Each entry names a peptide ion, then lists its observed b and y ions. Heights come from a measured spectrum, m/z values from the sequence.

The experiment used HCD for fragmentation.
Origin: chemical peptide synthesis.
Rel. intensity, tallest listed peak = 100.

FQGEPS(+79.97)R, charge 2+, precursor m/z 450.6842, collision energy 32
175.119	26	y1
276.134	100	b2
333.156	22	b3
439.170	8	y3
625.234	29	y5

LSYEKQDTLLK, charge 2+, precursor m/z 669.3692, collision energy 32
147.113	64	y1
201.123	28	b2
260.197	53	y2
364.187	6	b3
373.281	10	y3
423.258	12	y7^2
432.709	2	b7^2
474.329	36	y4
483.232	9	b8^2
487.779	11	y8^2
493.229	13	b4
539.774	2	b9^2
569.311	68	y9^2
589.356	20	y5
612.827	100	y10^2
621.324	6	b5
717.414	42	y6
749.383	8	b6
845.509	59	y7
864.410	17	b7
965.457	26	b8
974.552	46	y8
1078.542	29	b9
1137.615	29	y9
1191.626	8	b10
1224.647	14	y10

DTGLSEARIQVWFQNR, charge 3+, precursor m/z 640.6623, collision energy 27
175.119	2	y1
217.082	13	b2
274.103	13	b3
375.688	2	y5^2
387.187	5	b4
417.220	3	y3
474.219	1	b5
536.275	1	b10^2
564.289	7	y4
623.844	4	y9^2
659.362	18	y10^2
723.884	18	y11^2
750.368	10	y5
767.400	100	y12^2
823.942	12	y13^2
849.437	4	y6
852.452	64	y14^2
1071.543	1	b10
1170.611	2	b11

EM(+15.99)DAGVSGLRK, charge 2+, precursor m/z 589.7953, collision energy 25
147.113	9	y1
277.085	25	b2
303.214	10	y2
358.724	4	y7^2
392.112	22	b3
394.243	35	y8^2
416.298	3	y3
451.756	18	y9^2
463.149	12	b4
473.319	25	y4
516.743	4	b10^2
520.171	4	b5
525.274	35	y10^2
560.352	100	y5
619.239	13	b6
659.420	22	y6
706.271	3	b7
716.441	76	y7
787.478	40	y8
902.505	53	y9
1032.478	7	b10

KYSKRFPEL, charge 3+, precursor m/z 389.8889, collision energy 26
132.102	56	y1
261.145	1	y2
292.166	3	b2
331.187	35	y5^2
358.197	6	y3
379.198	14	b3
395.235	2	y6^2
405.735	3	b6^2
438.751	27	y7^2
454.261	7	b7^2
518.782	64	b8^2
520.282	100	y8^2
661.367	2	y5
789.462	2	y6
876.494	3	y7

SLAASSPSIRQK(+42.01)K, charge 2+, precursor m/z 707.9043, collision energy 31
147.113	8	y1
201.123	46	b2
272.160	50	b3
317.218	3	y2
343.198	15	b4
430.230	3	b5
445.277	2	y3
449.777	25	y7^2
493.293	15	y8^2
536.809	20	y9^2
572.328	29	y10^2
601.378	4	y4
607.846	50	y11^2
664.388	3	y12^2
714.462	6	y5
801.494	7	y6
898.547	100	y7
985.579	43	y8
1072.611	61	y9
1143.648	35	y10
1214.685	31	y11

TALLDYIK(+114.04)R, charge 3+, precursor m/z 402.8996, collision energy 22
173.092	70	b2
175.119	14	y1
265.674	6	y3^2
286.176	19	b3
347.206	18	y4^2
399.260	4	b4
404.719	10	y5^2
417.257	86	y2
461.261	42	y6^2
514.287	17	b5
517.803	60	y7^2
530.341	41	y3
553.322	13	y8^2
677.350	14	b6
693.404	34	y4
790.435	2	b7
808.431	100	y5
921.515	21	y6

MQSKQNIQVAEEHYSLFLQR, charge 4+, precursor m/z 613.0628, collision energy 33
175.119	21	y1
260.106	38	b2
303.178	13	y2
347.138	8	b3
359.171	7	b6^2
415.713	8	b7^2
416.262	19	y3
475.233	3	b4
479.742	3	b8^2
532.288	37	y8^2
563.330	35	y4
596.809	14	y9^2
603.292	11	b5
661.330	12	y10^2
676.414	25	y5
696.849	55	y11^2
701.704	7	y17^3
717.335	31	b6
730.715	11	y18^3
746.383	56	y12^2
763.446	100	y6
773.401	2	y19^3
810.412	20	y13^2
830.419	12	b7
866.954	9	y14^2
923.976	11	y15^2
926.509	90	y7
958.477	4	b8
988.005	6	y16^2
1057.546	1	b9
1063.568	32	y8
1192.611	15	y9
1321.654	9	y10
1392.691	15	y11
1491.759	4	y12